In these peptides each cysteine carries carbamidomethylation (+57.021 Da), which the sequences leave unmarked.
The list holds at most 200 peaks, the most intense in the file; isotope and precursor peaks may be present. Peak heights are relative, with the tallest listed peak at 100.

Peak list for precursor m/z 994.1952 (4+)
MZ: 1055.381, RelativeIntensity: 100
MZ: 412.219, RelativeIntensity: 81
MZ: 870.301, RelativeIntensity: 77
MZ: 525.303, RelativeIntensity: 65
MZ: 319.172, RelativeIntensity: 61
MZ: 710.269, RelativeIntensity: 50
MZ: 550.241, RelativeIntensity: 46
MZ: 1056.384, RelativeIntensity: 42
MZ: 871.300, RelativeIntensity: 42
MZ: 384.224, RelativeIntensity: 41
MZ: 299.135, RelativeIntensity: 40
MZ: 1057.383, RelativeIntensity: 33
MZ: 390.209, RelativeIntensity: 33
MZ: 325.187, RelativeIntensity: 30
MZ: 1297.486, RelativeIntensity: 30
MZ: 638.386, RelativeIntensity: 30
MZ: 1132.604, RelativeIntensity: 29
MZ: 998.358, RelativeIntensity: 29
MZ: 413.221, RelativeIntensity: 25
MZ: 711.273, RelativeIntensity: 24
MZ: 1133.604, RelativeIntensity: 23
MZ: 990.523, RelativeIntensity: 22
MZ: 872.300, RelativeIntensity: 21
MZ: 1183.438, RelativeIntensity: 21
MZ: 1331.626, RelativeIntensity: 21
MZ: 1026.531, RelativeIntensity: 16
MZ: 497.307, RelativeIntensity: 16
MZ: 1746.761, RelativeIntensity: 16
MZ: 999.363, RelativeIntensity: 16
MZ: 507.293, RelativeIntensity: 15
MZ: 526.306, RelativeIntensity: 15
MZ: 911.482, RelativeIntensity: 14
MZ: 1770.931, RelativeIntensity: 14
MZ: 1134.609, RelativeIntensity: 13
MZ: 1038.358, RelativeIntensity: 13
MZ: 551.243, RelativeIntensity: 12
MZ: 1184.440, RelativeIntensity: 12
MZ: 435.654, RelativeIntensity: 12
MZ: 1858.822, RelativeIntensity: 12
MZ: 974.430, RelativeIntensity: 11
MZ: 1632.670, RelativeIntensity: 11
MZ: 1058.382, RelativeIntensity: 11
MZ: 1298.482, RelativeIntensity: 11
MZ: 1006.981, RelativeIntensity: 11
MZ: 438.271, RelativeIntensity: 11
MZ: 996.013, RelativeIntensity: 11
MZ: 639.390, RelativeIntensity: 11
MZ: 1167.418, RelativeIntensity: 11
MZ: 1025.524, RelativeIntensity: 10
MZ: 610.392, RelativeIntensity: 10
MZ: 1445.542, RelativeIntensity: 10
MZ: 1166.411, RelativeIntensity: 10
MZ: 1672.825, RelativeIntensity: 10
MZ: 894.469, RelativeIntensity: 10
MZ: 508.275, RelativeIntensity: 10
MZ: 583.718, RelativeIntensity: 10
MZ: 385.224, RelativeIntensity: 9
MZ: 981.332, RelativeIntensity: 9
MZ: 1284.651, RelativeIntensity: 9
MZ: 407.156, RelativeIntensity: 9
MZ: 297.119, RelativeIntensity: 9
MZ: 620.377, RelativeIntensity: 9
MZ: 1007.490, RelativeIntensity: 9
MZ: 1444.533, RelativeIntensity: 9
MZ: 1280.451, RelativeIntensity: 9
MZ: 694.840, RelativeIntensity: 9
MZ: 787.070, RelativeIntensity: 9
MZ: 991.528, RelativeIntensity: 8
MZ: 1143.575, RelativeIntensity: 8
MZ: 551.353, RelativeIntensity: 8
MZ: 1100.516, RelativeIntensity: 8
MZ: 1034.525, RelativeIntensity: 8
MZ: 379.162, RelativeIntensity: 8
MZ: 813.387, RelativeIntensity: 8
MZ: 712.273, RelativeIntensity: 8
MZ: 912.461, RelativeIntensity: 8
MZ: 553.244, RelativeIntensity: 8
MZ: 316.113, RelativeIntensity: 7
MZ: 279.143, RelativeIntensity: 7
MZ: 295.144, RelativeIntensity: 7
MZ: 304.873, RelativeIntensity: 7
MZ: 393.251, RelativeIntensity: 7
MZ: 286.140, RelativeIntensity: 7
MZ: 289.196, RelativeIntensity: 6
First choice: SPNIILSDANMEDAVEQSHFALFFNQGQCCCAGSR
Assignment confidence: good, 90%
Molecular formula: C166H253N49O57S4 | Calculated mass: 3972.7288 Da | Precursor mass error: +5.8 ppm | Intensity explained: 75% | Cleavages seen: 15 of 34 | Protein: aldehyde dehydrogenase (NAD(+)) (LOC127367446, A0A8C4I7D7) | Organism: Dicentrarchus labrax | Precursor neutral mass: 3972.752 Da
Fragment annotation:
mz,ion
286.140,int DAV
295.144,int FF
299.135,b3
316.113,int EDA
319.172,y3
325.187,int PNI
384.224,a4
385.224,a4 isotope
390.209,y4
412.219,b4
413.221,b4 isotope
435.654,y7²⁺
438.271,int PNII
497.307,a5
507.293,b5-H2O
508.275,b5-NH3
525.303,b5
526.306,b5 isotope
550.241,y5
551.243,y5 isotope
551.353,int PNIIL
610.392,a6
620.377,b6-H2O
638.386,b6
639.390,b6 isotope
710.269,y6
711.273,y6 isotope
712.273,y6 2nd isotope
870.301,y7
871.300,y7 isotope
872.300,y7 2nd isotope
911.482,b9
981.332,y8-NH3
998.358,y8
999.363,y8 isotope
1025.524,b10
1038.358,y9-NH3
1055.381,y9
1056.384,y9 isotope
1057.383,y9 2nd isotope
1058.382,y9 3rd isotope
1166.411,y10-NH3
1167.418,y10-NH3 isotope
1183.438,y10
1184.440,y10 isotope
1280.451,y11-NH3
1297.486,y11
1298.482,y11 isotope

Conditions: Source species: Dicentrarchus labrax. Recorded for this sample: material: liver; time: 85 days of feeding. The proteins were cleaved with trypsin. Instrument = Q Exactive.